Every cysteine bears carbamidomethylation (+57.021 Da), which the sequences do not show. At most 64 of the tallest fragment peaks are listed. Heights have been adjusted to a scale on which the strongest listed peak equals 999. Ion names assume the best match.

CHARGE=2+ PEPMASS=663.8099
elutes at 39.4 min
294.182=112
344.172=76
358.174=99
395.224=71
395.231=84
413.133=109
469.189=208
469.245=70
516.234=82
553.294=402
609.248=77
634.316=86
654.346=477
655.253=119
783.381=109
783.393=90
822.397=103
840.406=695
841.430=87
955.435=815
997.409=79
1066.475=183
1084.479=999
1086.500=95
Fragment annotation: [(294.182, "y2 +FK"), (395.231, "y3 +T"), (553.294, "y5 +GT"), (654.346, "y6 +T"), (783.393, "y7 +E"), (840.406, "y8 +G"), (955.435, "y9 +D"), (1084.479, "y10 +E"), (822.397, "y8-H2O"), (1066.475, "y10-H2O"), (469.189, "b4-H2O"), (655.253, "b6-H2O")]
Candidate peptides: {"EIEDGETGTTFK": "99%"}
Molecular formula: C56H87N13O24
Monoisotopic mass: 1325.5987 Da
Precursor error: +4.9 ppm
Intensity explained: 80%
Bonds covered: 8 of 11
Neutral mass: 1325.605 Da
Order not fixed by the main ion series: E1-I2, G8-T9, F11-K12

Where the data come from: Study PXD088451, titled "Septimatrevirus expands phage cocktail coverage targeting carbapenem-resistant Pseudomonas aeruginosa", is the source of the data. Digest: trypsin. Data acquired on timsTOF HT.